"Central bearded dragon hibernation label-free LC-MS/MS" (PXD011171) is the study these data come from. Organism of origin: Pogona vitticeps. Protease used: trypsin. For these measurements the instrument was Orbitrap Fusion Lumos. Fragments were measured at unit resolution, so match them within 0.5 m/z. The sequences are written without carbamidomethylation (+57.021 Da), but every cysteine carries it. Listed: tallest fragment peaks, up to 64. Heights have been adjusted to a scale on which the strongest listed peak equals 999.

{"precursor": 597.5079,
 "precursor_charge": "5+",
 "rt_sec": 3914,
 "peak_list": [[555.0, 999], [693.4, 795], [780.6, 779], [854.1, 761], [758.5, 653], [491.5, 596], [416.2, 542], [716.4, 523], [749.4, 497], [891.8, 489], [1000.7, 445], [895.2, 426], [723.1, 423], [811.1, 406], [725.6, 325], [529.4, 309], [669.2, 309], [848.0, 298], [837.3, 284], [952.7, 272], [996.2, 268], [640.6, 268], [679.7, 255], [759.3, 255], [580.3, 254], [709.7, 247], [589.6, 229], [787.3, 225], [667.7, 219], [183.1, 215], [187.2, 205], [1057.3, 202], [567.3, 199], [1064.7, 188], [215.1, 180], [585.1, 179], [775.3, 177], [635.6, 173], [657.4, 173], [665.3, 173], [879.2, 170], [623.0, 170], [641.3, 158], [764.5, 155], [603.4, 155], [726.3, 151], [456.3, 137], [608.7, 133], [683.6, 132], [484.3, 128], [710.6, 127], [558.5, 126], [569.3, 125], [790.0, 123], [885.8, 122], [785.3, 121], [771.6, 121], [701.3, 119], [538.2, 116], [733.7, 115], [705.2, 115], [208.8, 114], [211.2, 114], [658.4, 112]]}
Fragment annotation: y4 (416.2) | y4^2 (208.8) | y5 (529.4) | y6 (657.4) | y9^2 (491.5) | y12^2 (683.6) | y15^2 (879.2) | y16^2 (952.7) | y16^3 (635.6) | y17^2 (996.2) | y18^2 (1064.7) | y20^3 (787.3) | y21^3 (811.1) | y22^3 (854.1) | y23^3 (891.8) | b2 (215.1) | b7 (785.3) | a2 (187.2)
Ranked matches:
1. LTPLEACAHSFFDELRDPNIKLPSGR | 99%
Mods: only the fixed ones | Chemical formula: C132H207N37O40S | Calculated mass: 2982.5022 Da | Error: +0.3 ppm | Share of listed intensity explained: 30% | Stretches of unproven order: L1-T2, F12-E14, L15-D17, P18-I20, P23-R26